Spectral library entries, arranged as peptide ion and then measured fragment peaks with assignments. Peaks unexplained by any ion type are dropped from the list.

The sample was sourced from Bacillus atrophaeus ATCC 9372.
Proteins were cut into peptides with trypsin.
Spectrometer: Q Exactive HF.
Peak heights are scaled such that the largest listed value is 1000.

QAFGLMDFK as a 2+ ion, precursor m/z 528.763
84.045|97(imm(Q-NH3)) 84.081|230(imm(K-NH3)) 86.097|792(imm(L/I)) 101.071|109(a1+) 104.053|50(imm(M))
120.081|1000(imm(F)) 129.102|364(y1-H2O+) 130.086|207(y1-NH3+) 147.112|363(y1+) 172.106|143(a2+)
182.092|280(b2-H2O+) 183.075|96(b2-NH3+) 200.102|106(b2+) 247.074|65(int. MD) 276.170|73(y2-H2O+)
294.180|610(y2+) 318.179|59(int. FGL) 330.142|145(b3-NH3+) 386.179|61(b4-H2O+) 387.166|153(b4-NH3+)
409.208|124(y3+) 417.182|43(int. GLMD) 499.265|92(b5-H2O+) 519.753|147(precursor-H2O++) 540.244|211(y4+)
630.305|47(b6-H2O+) 653.332|109(y5+) 710.351|451(y6+) 745.331|214(b7-H2O+) 857.417|186(y7+)
Estimated confidence: near certain

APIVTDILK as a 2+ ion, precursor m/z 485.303
70.066|1000(imm(P)) 72.081|225(imm(V)) 74.060|49(imm(T)) 84.081|224(imm(K-NH3)) 86.097|792(imm(L/I))
129.102|272(y1-H2O+) 130.086|107(y1-NH3+) 141.102|460(a2+) 147.112|212(y1+) 169.097|502(b2+)
183.149|540(int. PI-CO) 211.144|220(int. PI) 242.185|47(y2-H2O+) 260.195|167(y2+) 282.180|113(b3+)
310.211|83(int. PIV) 316.149|60(int. VTD) 330.164|53(int. TDI) 373.278|143(y3+) 429.230|110(int. IVTD)
443.249|62(int. TDIL) 449.781|539(y8++) 488.309|63(y4+) 589.357|294(y5+) 688.422|708(y6+)
801.508|386(y7+)
Estimated confidence: near certain

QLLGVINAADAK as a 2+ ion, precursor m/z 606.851
84.045|105(imm(Q-NH3)) 84.081|123(imm(K-NH3)) 86.097|853(imm(L/I)) 101.071|95(a1+) 129.102|355(y1-H2O+)
130.086|123(y1-NH3+) 147.113|205(y1+) 171.112|52(int. LG) 185.164|47(int. VI-CO) 200.139|74(y2-H2O+)
213.161|43(int. VI) 214.154|870(a2+) 218.149|447(y2+) 224.139|406(b2-H2O+) 225.123|81(b2-NH3+)
228.134|53(int. IN) 242.150|411(b2+) 270.180|74(int. LGV) 299.171|66(int. INA) 315.167|42(y3-H2O+)
333.175|171(y3+) 337.223|97(b3-H2O+) 338.206|441(b3-NH3+) 355.231|200(b3+) 372.150|73(int. NAAD)
394.244|101(b4-H2O+) 395.228|441(b4-NH3+) 404.215|139(y4+) 475.249|172(y5+) 493.311|107(b5-H2O+)
494.301|97(b5-NH3+) 572.263|41(y6-NH3+) 589.292|542(y6+) 597.845|526(precursor-H2O++) 702.377|961(y7+)
801.444|188(y8+) 858.466|1000(y9+) 971.549|827(y10+) 977.545|188(b10-H2O+) 978.532|66(b10-NH3+)
1084.625|49(y11+)
Estimated confidence: near certain